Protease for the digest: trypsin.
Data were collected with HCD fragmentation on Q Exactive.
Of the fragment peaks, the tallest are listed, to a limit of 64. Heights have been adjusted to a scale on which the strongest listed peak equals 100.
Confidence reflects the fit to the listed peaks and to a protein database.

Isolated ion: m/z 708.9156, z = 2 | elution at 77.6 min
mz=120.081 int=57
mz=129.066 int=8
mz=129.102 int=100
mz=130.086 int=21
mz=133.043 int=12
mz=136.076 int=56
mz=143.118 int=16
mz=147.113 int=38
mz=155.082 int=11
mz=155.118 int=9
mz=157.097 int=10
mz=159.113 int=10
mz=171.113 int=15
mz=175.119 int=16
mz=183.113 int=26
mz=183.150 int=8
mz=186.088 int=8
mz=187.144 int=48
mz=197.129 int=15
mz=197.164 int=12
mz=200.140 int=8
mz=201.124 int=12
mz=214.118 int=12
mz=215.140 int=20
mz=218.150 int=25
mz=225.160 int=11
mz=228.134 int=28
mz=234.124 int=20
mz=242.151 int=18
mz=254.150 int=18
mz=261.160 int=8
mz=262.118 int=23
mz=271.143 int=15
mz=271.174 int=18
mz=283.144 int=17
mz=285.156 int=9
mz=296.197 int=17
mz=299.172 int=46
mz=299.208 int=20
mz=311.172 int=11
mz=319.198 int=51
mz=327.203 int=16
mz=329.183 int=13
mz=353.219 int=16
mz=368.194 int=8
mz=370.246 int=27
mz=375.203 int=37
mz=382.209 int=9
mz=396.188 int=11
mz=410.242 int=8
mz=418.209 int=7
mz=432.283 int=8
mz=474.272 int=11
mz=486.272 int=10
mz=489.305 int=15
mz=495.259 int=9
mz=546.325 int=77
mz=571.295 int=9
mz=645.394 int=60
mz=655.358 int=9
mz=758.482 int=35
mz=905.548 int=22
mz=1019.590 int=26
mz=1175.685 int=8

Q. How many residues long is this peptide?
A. Residues: 15.

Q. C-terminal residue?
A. Lysine, i.e. K.

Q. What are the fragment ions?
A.
129.102: y1-H2O
546.325: y6
645.394: y7
120.081: immonium F
319.198: y3
299.172: b4
147.113: y1
375.203: int NFL
758.482: y8
228.134: int GLG
1019.590: y10
218.150: y2
905.548: y9
130.086: y1-NH3
242.151: b3
327.203: int GLGV
271.143: int GVN
489.305: y5
329.183: int GGIT
201.124: y2-NH3
214.118: int VGG
474.272: int VNFL
495.259: b6-NH3
200.140: y2-H2O
1175.685: y12
432.283: y4
129.066: b2
418.209: int GVNF

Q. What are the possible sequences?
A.
#1 AGLGVNFLVGGITAK - confident, 99%

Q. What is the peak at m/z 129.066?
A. That peak, m/z 129.066, is b2: the first 2 residues (AG), charge 1+.